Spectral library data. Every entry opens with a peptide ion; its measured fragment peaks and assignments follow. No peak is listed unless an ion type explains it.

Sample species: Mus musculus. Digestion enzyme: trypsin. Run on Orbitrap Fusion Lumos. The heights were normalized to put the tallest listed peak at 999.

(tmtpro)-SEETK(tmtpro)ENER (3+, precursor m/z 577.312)
158.092	202	y1-NH3
175.119	999	y1
304.161	145	y2
305.214	493	intact tag
392.246	222	b1
401.177	209	y3-NH3
418.204	636	y3
521.288	265	b2
547.247	228	y4
650.330	290	b3
1080.595	160	y6
1183.679	184	b5
Confidence in the match: 99%

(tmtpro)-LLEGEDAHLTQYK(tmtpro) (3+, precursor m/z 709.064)
110.071	999	H immonium
136.075	221	Y immonium
251.150	94	internal HL
305.214	586	intact tag
390.303	105	a1
418.298	395	b1
451.319	949	y1
531.382	201	b2
614.382	135	y2
660.424	235	b3
717.445	134	b4
843.486	175	y4
961.514	771	b6
1032.550	470	b7
Confidence in the match: 99%

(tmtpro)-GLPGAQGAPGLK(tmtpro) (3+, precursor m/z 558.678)
305.214	191	intact tag
362.235	112	b1
447.325	98	a2
451.319	999	y1
475.319	526	b2
564.403	147	y2
621.425	270	y3
629.393	482	b4
700.430	269	b5
718.477	656	y4
885.510	287	b7
Confidence in the match: 99%

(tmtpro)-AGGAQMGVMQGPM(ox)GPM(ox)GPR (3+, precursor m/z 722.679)
175.118	43	y1
260.106	63	internal QM
305.214	56	intact tag
329.192	85	y3
376.251	112	b1
433.272	49	b2
490.293	346	b3
509.282	78	y5-CH4SO
533.335	89	a4
561.330	596	b4
566.303	195	y6-CH4SO
573.280	42	y5
630.301	147	y6
661.393	85	a5
689.388	999	b5
713.338	57	y7-CH4SO
810.391	219	y8-CH4SO
820.429	230	b6
867.412	307	y9-CH4SO
874.389	104	y8
877.449	609	b7
931.408	96	y9
948.522	63	a8
976.517	145	b8
995.469	129	y10-CH4SO
1126.510	92	y11-CH4SO
1218.601	56	b10-NH3
Confidence in the match: 99%

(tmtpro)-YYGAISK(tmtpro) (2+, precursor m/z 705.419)
136.075	325	Y immonium
305.214	679	intact tag
451.319	999	y1
468.276	254	b1
538.351	839	y2
651.435	508	y3
731.403	500	a4
759.398	899	b4
872.482	519	b5
959.513	215	b6
Confidence in the match: 90%